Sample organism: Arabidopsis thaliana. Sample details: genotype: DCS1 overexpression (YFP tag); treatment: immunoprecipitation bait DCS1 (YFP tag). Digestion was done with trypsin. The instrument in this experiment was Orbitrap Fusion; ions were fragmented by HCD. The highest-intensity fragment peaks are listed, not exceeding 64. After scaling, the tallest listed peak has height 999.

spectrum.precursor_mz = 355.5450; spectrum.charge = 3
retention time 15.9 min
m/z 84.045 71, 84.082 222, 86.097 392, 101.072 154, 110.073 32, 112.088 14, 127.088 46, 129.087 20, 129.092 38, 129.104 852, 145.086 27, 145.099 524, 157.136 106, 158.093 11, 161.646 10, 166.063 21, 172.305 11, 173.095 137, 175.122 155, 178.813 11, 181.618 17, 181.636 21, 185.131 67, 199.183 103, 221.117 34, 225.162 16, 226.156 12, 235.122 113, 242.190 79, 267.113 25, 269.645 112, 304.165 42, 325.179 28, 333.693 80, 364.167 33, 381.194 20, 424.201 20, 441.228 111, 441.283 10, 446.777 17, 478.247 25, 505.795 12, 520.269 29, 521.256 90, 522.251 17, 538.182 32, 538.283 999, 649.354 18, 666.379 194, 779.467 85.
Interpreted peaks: y4 (538.283) | a2 (145.099) | immonium L/I (86.097) | immonium K-NH3 (84.082) | y5 (666.379) | y1 (175.122) | b2 (173.095) | internal-PH (235.122) | y4^2 (269.645) | y3 (441.228) | internal-AL-CO (157.136) | y4-NH3 (521.256) | y6 (779.467) | y5^2 (333.693) | internal-LK (242.190) | immonium E-H2O (84.045) | internal-AL (185.131) | y2 (304.165) | y3^2 (221.117) | internal-PHE (364.167) | immonium H (110.073) | y4-H2O (520.269) | y5-NH3^2 (325.179) | internal-HE (267.113) | y3-NH3 (424.201) | y5-NH3 (649.354) | y7^2 (446.777) | immonium R-NH3 (112.088) | internal-KP (226.156) | y1-NH3 (158.093)
Best match: TALLKPHER
Estimated probability: 99%
Other candidates: none
Mods: none
Chemical formula: C47H81N15O13
Theoretical neutral mass: 1063.6138 Da
Mass error: -0.6 ppm
Intensity explained: 72%
Cleavages seen: 7 of 8
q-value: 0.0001
Precursor neutral mass: 1063.613 Da
Peptide ends: one end was not made by the enzyme
Order not fixed by the main ion series: T1-A2